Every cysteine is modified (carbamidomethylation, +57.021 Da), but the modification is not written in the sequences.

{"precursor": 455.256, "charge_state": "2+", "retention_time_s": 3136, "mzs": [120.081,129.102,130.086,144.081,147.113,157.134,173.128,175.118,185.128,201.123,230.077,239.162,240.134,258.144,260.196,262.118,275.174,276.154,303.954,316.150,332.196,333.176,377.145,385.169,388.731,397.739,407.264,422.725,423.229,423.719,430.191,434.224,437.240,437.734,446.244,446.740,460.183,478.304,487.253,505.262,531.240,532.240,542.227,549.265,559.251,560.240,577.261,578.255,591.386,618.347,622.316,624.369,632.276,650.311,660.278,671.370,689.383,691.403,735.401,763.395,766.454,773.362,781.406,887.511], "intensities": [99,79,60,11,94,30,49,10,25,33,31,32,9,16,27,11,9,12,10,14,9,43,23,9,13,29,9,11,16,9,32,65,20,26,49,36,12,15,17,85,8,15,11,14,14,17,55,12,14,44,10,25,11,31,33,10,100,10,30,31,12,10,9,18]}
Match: KYQETLK (prob. 95%)
Mods: none; Molecular formula: C41H68N10O13; Monoisotopic mass: 908.4967 Da; Backbone bonds with an ion: 5 of 6; Order not fixed by the main ion series: Q3-E4
Fragment matches: y1-H2O at 129.102 | y1-NH3 at 130.086 | y1 at 147.113 | y2 at 260.196 | parent-H2O++ at 446.244 | parent-NH3++ at 446.740 | b4-NH3 at 532.240 | b4 at 549.265 | y5 at 618.347 | a5 at 622.316 | b5 at 650.311 | a6 at 735.401 | b6 at 763.395 | y6 at 781.406

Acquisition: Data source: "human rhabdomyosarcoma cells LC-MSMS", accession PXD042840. This sample is of Homo sapiens origin. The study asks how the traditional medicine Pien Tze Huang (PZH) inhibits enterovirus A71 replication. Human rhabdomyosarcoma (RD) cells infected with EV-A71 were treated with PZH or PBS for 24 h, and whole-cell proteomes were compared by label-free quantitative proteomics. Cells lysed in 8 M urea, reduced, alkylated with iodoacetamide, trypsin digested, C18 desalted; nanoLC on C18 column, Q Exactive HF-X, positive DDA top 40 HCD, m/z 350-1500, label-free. The protein sample was treated with trypsin for digestion. MS2 fragmentation method: HCD.